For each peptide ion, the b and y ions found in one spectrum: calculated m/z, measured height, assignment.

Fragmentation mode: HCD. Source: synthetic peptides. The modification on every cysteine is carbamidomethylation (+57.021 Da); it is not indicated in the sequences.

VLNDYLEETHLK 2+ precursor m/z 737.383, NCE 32
-----
147.11 (13.0) [y1]
213.16 (82.0) [b2]
260.20 (16.0) [y2]
327.20 (14.0) [b3]
397.26 (41.0) [y3]
435.24 (3.0) [y7++]
442.23 (23.0) [b4]
498.30 (43.0) [y4]
516.77 (6.0) [y8++]
574.29 (8.0) [y9++]
605.29 (8.0) [b5]
627.35 (40.0) [y5]
631.31 (16.0) [y10++]
687.85 (11.0) [y11++]
718.38 (2.0) [b6]
756.39 (91.0) [y6]
869.47 (100.0) [y7]
1032.54 (58.0) [y8]
1147.56 (48.0) [y9]
1214.57 (2.0) [b10]
1261.61 (94.0) [y10]
1327.65 (1.0) [b11]
1374.69 (10.0) [y11]
-----

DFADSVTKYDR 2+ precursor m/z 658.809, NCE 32
-----
175.12 (99.0) [y1]
263.10 (100.0) [b2]
290.15 (8.0) [y2]
334.14 (29.0) [b3]
434.73 (32.0) [y7++]
453.21 (17.0) [y3]
492.24 (18.0) [y8++]
527.76 (54.0) [y9++]
536.20 (11.0) [b5]
581.30 (33.0) [y4]
601.30 (17.0) [y10++]
682.35 (100.0) [y5]
781.42 (43.0) [y6]
868.45 (77.0) [y7]
983.48 (88.0) [y8]
1054.52 (76.0) [y9]
-----

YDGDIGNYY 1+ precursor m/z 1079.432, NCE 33
-----
182.08 (2.0) [y1]
279.10 (33.0) [b2]
336.12 (21.0) [b3]
345.14 (21.0) [y2]
451.15 (100.0) [b4]
459.19 (2.0) [y3]
564.23 (10.0) [b5]
621.25 (12.0) [b6]
629.29 (3.0) [y5]
735.29 (13.0) [b7]
898.36 (9.0) [b8]
-----

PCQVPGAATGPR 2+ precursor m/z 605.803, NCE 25
-----
258.09 (22.0) [b2]
329.19 (1.0) [y3]
363.70 (1.0) [y8++]
386.15 (27.0) [b3]
485.22 (49.0) [b4]
501.28 (2.0) [y5]
557.28 (8.0) [y11++]
582.27 (2.0) [b5]
629.34 (3.0) [y7]
726.39 (100.0) [y8]
825.46 (12.0) [y9]
953.52 (20.0) [y10]
1113.55 (2.0) [y11]
-----

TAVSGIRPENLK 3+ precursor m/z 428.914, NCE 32
-----
147.11 (42.0) [y1]
173.09 (72.0) [b2]
260.20 (13.0) [y2]
272.16 (3.0) [b3]
374.24 (7.0) [y3]
435.26 (2.0) [y7++]
463.77 (16.0) [y8++]
507.29 (98.0) [y9++]
556.82 (100.0) [y10++]
592.34 (31.0) [y11++]
600.34 (10.0) [y5]
756.44 (6.0) [y6]
869.52 (2.0) [y7]
926.54 (11.0) [y8]
1013.57 (27.0) [y9]
-----

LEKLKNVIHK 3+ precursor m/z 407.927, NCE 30
-----
147.11 (48.0) [y1]
243.13 (21.0) [b2]
248.67 (2.0) [y4++]
284.17 (54.0) [y2]
369.73 (5.0) [y6++]
371.23 (17.0) [b3]
397.26 (22.0) [y3]
426.28 (18.0) [y7++]
484.31 (13.0) [b4]
490.32 (84.0) [y8++]
496.32 (29.0) [y4]
538.33 (3.0) [b9++]
554.85 (100.0) [y9++]
610.37 (5.0) [y5]
726.45 (4.0) [b6]
738.46 (28.0) [y6]
825.52 (13.0) [b7]
851.55 (42.0) [y7]
938.60 (3.0) [b8]
-----

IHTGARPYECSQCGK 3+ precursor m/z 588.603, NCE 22
-----
251.15 (39.0) [b2]
352.20 (5.0) [b3]
706.81 (16.0) [y12++]
757.33 (100.0) [y13++]
825.86 (2.0) [y14++]
-----

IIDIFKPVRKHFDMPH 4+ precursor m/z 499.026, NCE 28
-----
156.08 (28.0) [y1]
227.18 (9.0) [b2]
253.13 (8.0) [y2]
342.20 (5.0) [b3]
384.17 (3.0) [y3]
392.17 (1.0) [y6++]
421.89 (3.0) [y10+++]
464.58 (2.0) [y11+++]
513.61 (10.0) [y12+++]
551.30 (10.0) [y13+++]
589.64 (100.0) [y14+++]
627.34 (51.0) [y15+++]
632.32 (26.0) [y10++]
646.27 (1.0) [y5]
696.37 (6.0) [y11++]
769.91 (9.0) [y12++]
826.45 (2.0) [y13++]
-----

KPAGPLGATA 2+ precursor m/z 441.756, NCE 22
-----
191.10 (58.0) [y2]
226.15 (4.0) [b2]
262.14 (3.0) [y3]
297.19 (4.0) [b3]
311.19 (1.0) [b7++]
319.16 (2.0) [y4]
346.71 (11.0) [b8++]
354.21 (2.0) [b4]
397.23 (55.0) [b9++]
529.30 (2.0) [y6]
564.35 (17.0) [b6]
586.32 (3.0) [y7]
621.37 (14.0) [b7]
657.36 (2.0) [y8]
692.41 (100.0) [b8]
793.46 (29.0) [b9]
-----

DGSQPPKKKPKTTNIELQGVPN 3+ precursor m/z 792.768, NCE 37
-----
133.06 (7.0) [y1]
173.06 (4.0) [b2]
230.11 (100.0) [y2]
260.09 (4.0) [b3]
329.18 (1.0) [y3]
388.15 (3.0) [b4]
485.20 (2.0) [b5]
754.41 (2.0) [b14++]
810.96 (3.0) [b15++]
838.44 (2.0) [b8]
875.48 (6.0) [b16++]
932.02 (3.0) [b17++]
966.54 (3.0) [b9]
1024.56 (4.0) [b19++]
1074.09 (2.0) [b20++]
-----